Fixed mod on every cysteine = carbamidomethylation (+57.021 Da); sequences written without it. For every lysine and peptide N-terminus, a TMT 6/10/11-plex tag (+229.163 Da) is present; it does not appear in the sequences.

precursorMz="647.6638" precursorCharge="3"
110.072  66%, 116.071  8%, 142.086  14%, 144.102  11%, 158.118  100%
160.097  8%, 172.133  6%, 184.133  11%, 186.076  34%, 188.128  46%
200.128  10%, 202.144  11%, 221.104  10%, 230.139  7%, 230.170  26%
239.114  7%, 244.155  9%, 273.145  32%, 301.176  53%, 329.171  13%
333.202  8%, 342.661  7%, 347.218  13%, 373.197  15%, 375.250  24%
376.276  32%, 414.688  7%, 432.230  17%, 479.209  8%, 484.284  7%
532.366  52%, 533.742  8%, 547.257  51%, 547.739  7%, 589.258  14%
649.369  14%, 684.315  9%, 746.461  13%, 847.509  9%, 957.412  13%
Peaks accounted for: y1 +K 376.276 | y3 +GV 532.366 | y5 +VD 746.461 | y6 +T 847.509 | b2 +SD 432.230 | b3 +D 547.257 | b4 +H 684.315 | b4^2 342.661 | b6^2 +GS 414.688 | b7 +E 957.412 | b7^2 479.209 | b8^2 +H 547.739 | b9-H2O^2 589.258 | H immonium 110.072 | intact tag 230.170
Leading candidate: SDDHGSEHTVDGVK (confident)
Mods: only the fixed ones | Molecular formula: C75[13C]8H131N21[15N]2O30 | Precursor mass error: +2.8 ppm | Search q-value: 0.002 | Protein match: Carbonic anhydrase 3 (Ca3, P16015) | Location: 100-113

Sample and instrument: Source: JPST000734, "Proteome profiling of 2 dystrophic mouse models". The sample originates from Mus musculus. Sample conditions: strain: C57BL/6 background; material: tibialis anterior muscle; health: mixed: healthy and Duchenne muscular dystrophy models; time: 16 weeks of age; multiplexed genotypes: wild type, mdx, mdx52 (3 mice each); fraction: IEF fraction 48. Protease for the digest: trypsin. Mass spectrometer Q Exactive, fragmentation HCD.